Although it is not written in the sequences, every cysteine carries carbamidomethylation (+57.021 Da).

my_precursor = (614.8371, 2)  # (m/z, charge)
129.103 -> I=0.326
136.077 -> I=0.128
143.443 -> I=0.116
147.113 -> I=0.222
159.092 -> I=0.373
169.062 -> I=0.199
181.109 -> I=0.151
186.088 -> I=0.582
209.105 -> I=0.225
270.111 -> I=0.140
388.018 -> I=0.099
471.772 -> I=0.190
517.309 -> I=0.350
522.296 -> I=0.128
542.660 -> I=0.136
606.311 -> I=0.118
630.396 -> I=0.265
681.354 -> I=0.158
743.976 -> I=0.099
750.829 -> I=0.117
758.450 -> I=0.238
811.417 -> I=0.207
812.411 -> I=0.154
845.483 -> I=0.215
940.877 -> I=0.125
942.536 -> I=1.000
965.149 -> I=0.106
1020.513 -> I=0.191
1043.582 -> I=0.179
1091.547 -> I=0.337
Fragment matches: b2-NH3 at 169.062, b2 at 186.088, b3-NH3 at 270.111, y9^2 at 471.772, y5 at 517.309, y10^2 at 522.296, y6 at 630.396, y7 at 758.450, y8 at 845.483, y9 at 942.536, y10 at 1043.582
Best hit: GQTPSQIGATLR
Confidence: very strong
Elemental formula: C51H89N17O18
Mass error: +2.0 ppm
Explained intensity: 51%

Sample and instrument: Cleaved with trypsin. Fragmentation = HCD.